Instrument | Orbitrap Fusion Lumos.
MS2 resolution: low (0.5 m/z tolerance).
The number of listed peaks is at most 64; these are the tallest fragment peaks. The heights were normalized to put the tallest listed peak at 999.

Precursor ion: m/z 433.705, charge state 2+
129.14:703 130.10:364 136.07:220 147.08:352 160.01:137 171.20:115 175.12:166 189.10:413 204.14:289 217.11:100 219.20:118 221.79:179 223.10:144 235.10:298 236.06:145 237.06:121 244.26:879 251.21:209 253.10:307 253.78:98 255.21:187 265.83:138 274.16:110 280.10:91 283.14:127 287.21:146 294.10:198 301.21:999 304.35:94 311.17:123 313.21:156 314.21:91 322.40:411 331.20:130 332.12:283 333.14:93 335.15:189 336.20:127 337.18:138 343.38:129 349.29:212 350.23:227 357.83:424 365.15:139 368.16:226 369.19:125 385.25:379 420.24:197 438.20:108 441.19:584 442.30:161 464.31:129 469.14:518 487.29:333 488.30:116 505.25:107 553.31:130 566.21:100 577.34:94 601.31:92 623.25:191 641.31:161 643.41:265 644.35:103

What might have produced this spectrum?
LEAAT[+79.9663]GPK
Conf.: 0.95
Also possible: none

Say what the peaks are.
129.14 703 y1-H2O
130.10 364 none
136.07 220 none
147.08 352 y1
160.01 137 none
171.20 115 none
175.12 166 none
189.10 413 none
204.14 289 none
217.11 100 none
219.20 118 none
221.79 179 none
223.10 144 none
235.10 298 none
236.06 145 none
237.06 121 none
244.26 879 y2
251.21 209 none
253.10 307 none
253.78 98 none
255.21 187 none
265.83 138 none
274.16 110 none
280.10 91 none
283.14 127 none
287.21 146 none
294.10 198 none
301.21 999 y3
304.35 94 none
311.17 123 none
313.21 156 none
314.21 91 b3
322.40 411 none
331.20 130 none
332.12 283 none
333.14 93 none
335.15 189 none
336.20 127 none
337.18 138 none
343.38 129 none
349.29 212 none
350.23 227 none
357.83 424 none
365.15 139 none
368.16 226 none
369.19 125 none
385.25 379 none
420.24 197 none
438.20 108 none
441.19 584 none
442.30 161 none
464.31 129 none
469.14 518 none
487.29 333 none
488.30 116 none
505.25 107 none
553.31 130 y5
566.21 100 b5
577.34 94 none
601.31 92 none
623.25 191 b6
641.31 161 none
643.41 265 none
644.35 103 none